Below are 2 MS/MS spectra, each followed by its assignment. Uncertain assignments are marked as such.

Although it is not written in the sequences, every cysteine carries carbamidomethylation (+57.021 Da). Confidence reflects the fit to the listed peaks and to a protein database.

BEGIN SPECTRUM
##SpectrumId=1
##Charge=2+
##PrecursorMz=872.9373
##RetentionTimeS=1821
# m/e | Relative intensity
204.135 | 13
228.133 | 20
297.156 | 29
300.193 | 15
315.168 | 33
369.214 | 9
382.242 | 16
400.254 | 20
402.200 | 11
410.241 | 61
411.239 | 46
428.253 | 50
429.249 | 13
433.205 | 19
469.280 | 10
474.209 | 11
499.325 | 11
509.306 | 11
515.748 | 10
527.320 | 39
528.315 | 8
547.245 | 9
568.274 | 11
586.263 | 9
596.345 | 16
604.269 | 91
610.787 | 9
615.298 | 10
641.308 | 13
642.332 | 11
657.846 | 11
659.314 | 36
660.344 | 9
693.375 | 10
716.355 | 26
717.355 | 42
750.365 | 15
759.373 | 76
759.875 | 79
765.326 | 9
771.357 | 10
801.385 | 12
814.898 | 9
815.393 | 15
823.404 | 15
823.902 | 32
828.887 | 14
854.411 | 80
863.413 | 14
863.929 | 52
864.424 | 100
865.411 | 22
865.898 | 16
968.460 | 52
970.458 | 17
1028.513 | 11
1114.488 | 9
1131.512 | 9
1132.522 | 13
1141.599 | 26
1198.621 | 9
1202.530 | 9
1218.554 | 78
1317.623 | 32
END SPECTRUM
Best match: LQSVVSYNHLGNNDGK (confidence 0.75)
Measured neutral mass: 1743.860 Da
Marked peaks:
y2 204.135
int(QSV-H2O) 297.156
int(QSV) 315.168
a4 400.254
b4-H2O 410.241
b4 428.253
y4 433.205
a5 499.325
b5-H2O 509.306
b5 527.320
y5 547.245
y6-H2O 586.263
b6-H2O 596.345
y6 604.269
y12^2 659.314
y7 717.355
y8 854.411
precursor-H2O^2 863.929
precursor-NH3^2 864.424
y9 968.460
b9 1028.513
y10-NH3 1114.488
y10 1131.512
b10 1141.599
b11 1198.621
y11 1218.554
y12 1317.623

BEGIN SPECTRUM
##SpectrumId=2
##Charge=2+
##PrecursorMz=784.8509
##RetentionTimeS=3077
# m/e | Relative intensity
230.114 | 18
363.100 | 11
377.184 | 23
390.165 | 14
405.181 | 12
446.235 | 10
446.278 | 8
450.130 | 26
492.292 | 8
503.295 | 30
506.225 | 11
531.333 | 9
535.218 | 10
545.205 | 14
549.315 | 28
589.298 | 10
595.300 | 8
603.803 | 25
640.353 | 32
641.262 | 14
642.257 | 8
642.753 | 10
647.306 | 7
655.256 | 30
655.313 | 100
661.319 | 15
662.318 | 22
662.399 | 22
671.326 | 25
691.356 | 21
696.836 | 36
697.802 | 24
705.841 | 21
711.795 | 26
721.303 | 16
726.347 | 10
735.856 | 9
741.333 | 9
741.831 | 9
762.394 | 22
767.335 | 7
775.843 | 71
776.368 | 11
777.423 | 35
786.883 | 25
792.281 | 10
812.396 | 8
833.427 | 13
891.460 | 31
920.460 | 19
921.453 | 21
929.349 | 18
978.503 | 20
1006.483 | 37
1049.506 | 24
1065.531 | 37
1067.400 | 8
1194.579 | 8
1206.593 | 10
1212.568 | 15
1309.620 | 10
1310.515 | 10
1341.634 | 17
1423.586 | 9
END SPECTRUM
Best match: SCDSLDNHHGWIK (confidence 0.70) or SCDSIDNHHGWIK (confidence 0.30)
Measured neutral mass: 1567.687 Da
Marked peaks (first sequence):
b3 363.100
y7^2 446.235
y3 446.278
b4 450.130
y4 503.295
b5-H2O 545.205
y10-NH3^2 595.300
y10^2 603.803
y5 640.353
b11^2 655.256
y11^2 661.319
b12^2 711.795
y12^2 741.333
y12^2 iso1 741.831
precursor-H2O^2 775.843
y6 777.423
b7 792.281
y7 891.460
b8 929.349
y8 1006.483
y10 1206.593

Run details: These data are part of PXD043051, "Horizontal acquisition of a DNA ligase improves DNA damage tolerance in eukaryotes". The material is from Adineta vaga. Cleavage enzyme: trypsin. Mass spectrometer: timsTOF Pro.